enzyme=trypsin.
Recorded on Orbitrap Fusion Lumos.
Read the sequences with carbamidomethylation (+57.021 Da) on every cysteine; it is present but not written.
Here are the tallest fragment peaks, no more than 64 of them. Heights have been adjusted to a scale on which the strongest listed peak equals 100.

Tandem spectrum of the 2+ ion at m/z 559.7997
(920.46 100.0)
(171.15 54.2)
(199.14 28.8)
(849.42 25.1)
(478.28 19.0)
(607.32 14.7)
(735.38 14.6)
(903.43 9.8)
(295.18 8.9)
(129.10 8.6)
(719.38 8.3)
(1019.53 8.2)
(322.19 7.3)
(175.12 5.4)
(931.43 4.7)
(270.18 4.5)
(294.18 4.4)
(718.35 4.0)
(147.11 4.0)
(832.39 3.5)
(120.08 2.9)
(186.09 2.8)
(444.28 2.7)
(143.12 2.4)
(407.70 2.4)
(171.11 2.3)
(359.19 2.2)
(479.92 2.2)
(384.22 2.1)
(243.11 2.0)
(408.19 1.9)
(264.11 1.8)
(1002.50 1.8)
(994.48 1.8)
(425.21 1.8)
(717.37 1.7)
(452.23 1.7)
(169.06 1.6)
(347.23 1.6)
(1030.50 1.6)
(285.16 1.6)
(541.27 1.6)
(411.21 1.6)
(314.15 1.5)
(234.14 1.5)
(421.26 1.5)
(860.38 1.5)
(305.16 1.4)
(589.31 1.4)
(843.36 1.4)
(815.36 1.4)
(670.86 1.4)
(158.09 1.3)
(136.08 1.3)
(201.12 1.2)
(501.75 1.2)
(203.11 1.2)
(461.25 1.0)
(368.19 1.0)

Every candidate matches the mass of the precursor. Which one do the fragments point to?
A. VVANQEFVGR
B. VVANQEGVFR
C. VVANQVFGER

Option B. In terms of matched b and y ions, the counts are 12 for A, 14 for B and 11 for C.

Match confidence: 99%
Peak assignments:
y1+ 175.12
y2+ 322.19
y3+ 421.26
y4+ 478.28
y5+ 607.32
y6+ 735.38
y6++ 368.19
y7+ 849.42
y7++ 425.21
y8+ 920.46
y9+ 1019.53
b2+ 199.14
b3+ 270.18
b4+ 384.22
y1-NH3+ 158.09
y2-NH3+ 305.16
y5-H2O+ 589.31
y6-H2O+ 717.37
y6-NH3+ 718.35
y6-H2O++ 359.19
y7-NH3+ 832.39
y8-NH3+ 903.43
y9-NH3+ 1002.50
y9-NH3++ 501.75
a2+ 171.15
VA-CO internal 143.12
VA internal 171.11
AN internal 186.09
NQ internal 243.11
VAN internal 285.16
ANQ internal 314.15
Imm-F 120.08